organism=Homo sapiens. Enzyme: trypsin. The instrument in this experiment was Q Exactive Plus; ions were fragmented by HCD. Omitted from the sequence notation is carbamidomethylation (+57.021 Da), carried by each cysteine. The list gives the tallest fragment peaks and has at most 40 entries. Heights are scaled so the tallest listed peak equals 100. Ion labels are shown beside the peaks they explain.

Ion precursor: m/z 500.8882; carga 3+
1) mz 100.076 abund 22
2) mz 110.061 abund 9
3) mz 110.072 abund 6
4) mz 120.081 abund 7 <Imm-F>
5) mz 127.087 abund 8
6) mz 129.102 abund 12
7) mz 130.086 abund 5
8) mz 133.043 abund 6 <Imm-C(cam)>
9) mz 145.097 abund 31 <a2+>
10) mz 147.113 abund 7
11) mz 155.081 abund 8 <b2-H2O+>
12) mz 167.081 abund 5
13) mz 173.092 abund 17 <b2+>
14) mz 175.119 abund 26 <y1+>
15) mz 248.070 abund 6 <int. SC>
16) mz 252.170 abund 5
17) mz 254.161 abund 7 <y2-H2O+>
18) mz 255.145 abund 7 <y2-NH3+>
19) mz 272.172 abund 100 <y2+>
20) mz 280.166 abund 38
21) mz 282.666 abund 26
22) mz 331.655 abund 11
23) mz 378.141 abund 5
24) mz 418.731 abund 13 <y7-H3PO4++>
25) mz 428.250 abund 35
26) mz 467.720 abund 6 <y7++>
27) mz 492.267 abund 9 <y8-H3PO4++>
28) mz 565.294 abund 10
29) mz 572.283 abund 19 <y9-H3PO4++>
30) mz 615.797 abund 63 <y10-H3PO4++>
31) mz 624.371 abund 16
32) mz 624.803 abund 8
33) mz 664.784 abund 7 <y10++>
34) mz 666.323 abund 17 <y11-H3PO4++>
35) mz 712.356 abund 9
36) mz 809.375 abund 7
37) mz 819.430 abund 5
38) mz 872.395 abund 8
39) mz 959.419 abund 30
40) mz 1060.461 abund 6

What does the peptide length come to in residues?
The peptide has 12 residues.

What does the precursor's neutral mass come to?
Mass (neutral) 1499.643 Da, computed as (m/z − 1.00728) × 3.

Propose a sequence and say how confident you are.
ATSCFPRPMT[+79.9663]PR 0.99

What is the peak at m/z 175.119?
The peak at m/z 175.119 belongs to y1+, i.e. the last residue (R), charge 1+.

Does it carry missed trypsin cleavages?
No missed sites.

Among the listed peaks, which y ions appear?
y1, y2, y7 and y10.